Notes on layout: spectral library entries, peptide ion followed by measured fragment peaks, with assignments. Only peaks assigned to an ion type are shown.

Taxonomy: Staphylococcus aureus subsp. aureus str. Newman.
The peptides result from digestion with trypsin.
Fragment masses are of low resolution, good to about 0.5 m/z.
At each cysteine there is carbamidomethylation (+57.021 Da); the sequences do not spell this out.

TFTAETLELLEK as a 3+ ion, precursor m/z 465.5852
(249.20,13) [b2],
(317.21,11) [b6-18^2+],
(372.87,17) [y6^2+],
(373.80,23) [b7-18^2+],
(389.42,23) [y3],
(423.22,23) [y7^2+],
(447.23,100) [b8^2+],
(502.44,20) [y4],
(503.80,18) [b9^2+],
(564.91,49) [y10-18^2+],
(573.97,22) [y10^2+],
(631.52,71) [y5],
(633.28,43) [b6-18],
(651.48,15) [b6],
(744.63,8) [y6],
(893.31,7) [b8],
(1006.73,5) [b9]
Estimated confidence: near certain

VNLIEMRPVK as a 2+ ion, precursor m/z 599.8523
(197.09,5) [b2-17],
(214.07,20) [b2],
(327.19,35) [b3],
(343.23,10) [y3],
(412.38,4) [a4],
(436.81,5) [y7^2+],
(440.31,4) [b4],
(493.52,44) [y8^2+],
(499.42,19) [y4],
(500.47,5) [y4 isotope],
(550.49,48) [y9^2+],
(591.17,62) [precursor-18^2+],
(630.47,44) [y5],
(631.44,14) [y5 isotope],
(759.48,100) [y6],
(760.50,36) [y6 isotope],
(856.57,23) [b7],
(857.67,9) [b7 isotope],
(872.57,62) [y7],
(873.59,30) [y7 isotope],
(985.67,21) [y8],
(986.68,16) [y8 isotope],
(1052.74,16) [b9],
(1053.69,13) [b9 isotope]
Estimated confidence: near certain